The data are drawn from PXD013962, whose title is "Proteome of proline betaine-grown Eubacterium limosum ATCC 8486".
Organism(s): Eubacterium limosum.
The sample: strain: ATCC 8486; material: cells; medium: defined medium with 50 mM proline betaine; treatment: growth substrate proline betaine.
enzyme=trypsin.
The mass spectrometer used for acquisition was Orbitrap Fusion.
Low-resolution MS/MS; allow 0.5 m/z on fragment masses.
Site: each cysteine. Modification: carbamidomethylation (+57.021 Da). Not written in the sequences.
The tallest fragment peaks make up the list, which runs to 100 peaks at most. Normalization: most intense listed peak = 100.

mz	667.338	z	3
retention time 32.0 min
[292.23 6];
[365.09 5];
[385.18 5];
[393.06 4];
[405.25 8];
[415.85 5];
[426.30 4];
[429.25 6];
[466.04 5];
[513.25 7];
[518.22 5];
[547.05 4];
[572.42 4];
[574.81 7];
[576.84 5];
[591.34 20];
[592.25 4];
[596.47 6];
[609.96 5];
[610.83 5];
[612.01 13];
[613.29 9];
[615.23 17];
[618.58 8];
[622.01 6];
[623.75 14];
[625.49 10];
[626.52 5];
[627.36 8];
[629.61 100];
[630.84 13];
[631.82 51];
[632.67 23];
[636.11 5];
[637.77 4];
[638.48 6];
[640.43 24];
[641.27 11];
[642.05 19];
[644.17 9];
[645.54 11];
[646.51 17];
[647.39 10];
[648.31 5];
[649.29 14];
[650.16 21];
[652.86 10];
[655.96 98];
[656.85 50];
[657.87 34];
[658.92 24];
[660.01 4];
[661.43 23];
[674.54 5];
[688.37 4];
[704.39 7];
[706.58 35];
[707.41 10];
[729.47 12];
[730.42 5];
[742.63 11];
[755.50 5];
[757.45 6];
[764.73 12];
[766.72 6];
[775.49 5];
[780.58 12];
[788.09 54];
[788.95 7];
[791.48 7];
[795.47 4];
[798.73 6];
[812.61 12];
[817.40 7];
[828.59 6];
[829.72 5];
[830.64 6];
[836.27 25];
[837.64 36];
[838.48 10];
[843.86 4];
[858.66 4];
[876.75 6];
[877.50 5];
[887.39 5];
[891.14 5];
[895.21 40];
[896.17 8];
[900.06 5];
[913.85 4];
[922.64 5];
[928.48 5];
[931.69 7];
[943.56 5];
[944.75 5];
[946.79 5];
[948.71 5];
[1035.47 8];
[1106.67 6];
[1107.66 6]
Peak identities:
ion	m/z
b4	426.30
y10++	613.29
y16+++	629.61
prec-H2O+++	661.43
b6	688.37
y12++	706.58
y6	729.47
y6 iso1	730.42
b13++	742.63
b7	775.49
y13++	788.09
y14++	837.64
y15++	895.21
Peptide matches:
  NPDVYVSFFTTPDEIKK (99%)
Modified residues: none
Calculated monoisotopic mass: 1998.9939 Da
Cleavages seen: 9 of 16
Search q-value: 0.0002
Precursor neutral mass: 1998.992 Da
Order taken from the database: F8-T11, P12-D13, E14-K17